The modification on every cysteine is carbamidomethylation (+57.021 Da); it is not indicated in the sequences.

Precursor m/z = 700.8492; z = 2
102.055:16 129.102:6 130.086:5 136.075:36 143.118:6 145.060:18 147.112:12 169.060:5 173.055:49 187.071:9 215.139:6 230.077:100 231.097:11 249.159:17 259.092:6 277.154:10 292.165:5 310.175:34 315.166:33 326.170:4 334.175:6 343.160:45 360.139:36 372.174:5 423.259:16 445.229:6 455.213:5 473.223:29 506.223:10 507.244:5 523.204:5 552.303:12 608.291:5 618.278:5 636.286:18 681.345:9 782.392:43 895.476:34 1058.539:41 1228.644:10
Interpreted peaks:
y1+ 147.112
y2+ 310.175
y3+ 423.259
y4+ 552.303
y5+ 681.345
y6+ 782.392
y7+ 895.476
y8+ 1058.539
y10+ 1228.644
b1+ 173.055
b2+ 230.077
b3+ 343.160
b4+ 506.223
y1-H2O+ 129.102
y1-NH3+ 130.086
y2-H2O+ 292.165
a1+ 145.060
a3+ 315.166
int. IT 215.139
int. TE 231.097
int. LY-CO 249.159
int. EE 259.092
int. LY 277.154
int. GLY 334.175
int. TEE 360.139
int. EEI 372.174
int. ITEE 473.223
int. YITE 507.244
E immonium 102.055
Y immonium 136.075
Match: [+43.0058]-EGLYITEEIYK
Certainty: 99%
Alternative assignments: none close
Monoisotopic mass: 1399.6871 Da
Protein: Arginase-1 (ARG1, P05089)
Protein positions: 256-266
Taxon: Homo sapiens
Neutral mass: 1399.684 Da
Order not fixed by the main ion series: none

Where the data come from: Sample organism: Homo sapiens. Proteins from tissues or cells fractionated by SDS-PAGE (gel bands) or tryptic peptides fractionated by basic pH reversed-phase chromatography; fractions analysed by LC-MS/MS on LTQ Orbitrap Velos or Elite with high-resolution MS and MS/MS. Sample details: clinical group: histologically normal; time: adult; material: liver; extract: basic reversed-phase peptide fractionation; method: basic reversed-phase fractionation, LTQ Orbitrap Velos; fraction: 17. Digestion enzyme: trypsin. The technique used to fragment the peptides was HCD.